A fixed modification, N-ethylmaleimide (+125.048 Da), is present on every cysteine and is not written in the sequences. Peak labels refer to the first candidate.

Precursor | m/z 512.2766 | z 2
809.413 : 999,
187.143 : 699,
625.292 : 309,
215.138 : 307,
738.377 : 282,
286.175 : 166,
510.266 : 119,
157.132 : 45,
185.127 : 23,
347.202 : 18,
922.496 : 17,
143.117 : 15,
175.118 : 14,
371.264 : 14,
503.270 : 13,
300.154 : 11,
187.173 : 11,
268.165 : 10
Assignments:
m/z 175.118: y1
m/z 347.202: y3
m/z 510.266: y4
m/z 625.292: y5
m/z 738.377: y6
m/z 809.413: y7
m/z 922.496: y8
m/z 215.138: b2
m/z 286.175: b3
m/z 268.165: b3-18
m/z 187.143: a2
m/z 503.270: parent-18(2+)
m/z 157.132: internal LA-28
m/z 185.127: internal LA
m/z 300.154: internal AID
Top candidate: TLAIDYTAR
Chance of being right: 99%
Molecular formula: C45H74N12O15; Cleavages seen: 7 of 8; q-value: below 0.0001; Measured neutral mass: 1022.539 Da; Residues whose order the peaks leave open: T7-A8

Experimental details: The study's record names Yarrowia lipolytica and Rhodotorula toruloides. Recorded for this sample: strain: IFO0880; material: cells; method: label-free data-dependent acquisition, Orbitrap Fusion Lumos. Proteins were proteolysed with trypsin. The technique used to fragment the peptides was HCD.